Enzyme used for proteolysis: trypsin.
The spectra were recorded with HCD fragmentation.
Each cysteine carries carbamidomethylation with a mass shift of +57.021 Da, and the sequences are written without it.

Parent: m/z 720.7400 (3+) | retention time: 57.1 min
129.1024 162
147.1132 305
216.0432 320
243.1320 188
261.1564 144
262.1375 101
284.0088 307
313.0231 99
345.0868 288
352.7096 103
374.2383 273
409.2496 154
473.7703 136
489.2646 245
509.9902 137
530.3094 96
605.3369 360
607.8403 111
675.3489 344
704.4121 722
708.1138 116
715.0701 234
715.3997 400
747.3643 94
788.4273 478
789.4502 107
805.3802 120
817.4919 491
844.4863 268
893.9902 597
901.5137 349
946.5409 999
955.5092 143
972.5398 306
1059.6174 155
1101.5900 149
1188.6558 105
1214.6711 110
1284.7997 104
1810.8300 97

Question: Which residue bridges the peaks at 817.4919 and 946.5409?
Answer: The step is 129.0490; glutamate (E) has residue mass 129.0426 and matches it.

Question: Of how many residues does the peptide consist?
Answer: 18 residues.

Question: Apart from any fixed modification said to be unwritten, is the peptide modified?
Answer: No, there is none to report.

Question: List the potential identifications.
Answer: RYATIVLELEQLNKDLNK (prob. 0.99)

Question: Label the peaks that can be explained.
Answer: y1 (147.1132) | y2 (261.1564) | y3 (374.2383) | y4 (489.2646) | y7 (844.4863) | y8 (972.5398) | y9 (1101.5900) | y10 (1214.6711) | y10^2 (607.8403) | b5 (605.3369) | b6 (704.4121) | b6^2 (352.7096) | b7 (817.4919) | b7^2 (409.2496) | b8 (946.5409) | b8^2 (473.7703) | b9 (1059.6174) | b9^2 (530.3094) | b10 (1188.6558) | b12^2 (715.3997) | b15^2 (893.9902) | y1-H2O (129.1024) | y8-NH3 (955.5092) | precursor-NH3^3 (715.0701) | int LE (243.1320)

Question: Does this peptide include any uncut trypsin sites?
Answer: Missed cleavages: 2; C-terminal to R1 and K14.

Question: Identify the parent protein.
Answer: Protein lin-9 homolog (LIN9, Q5TKA1), residues 387 to 404.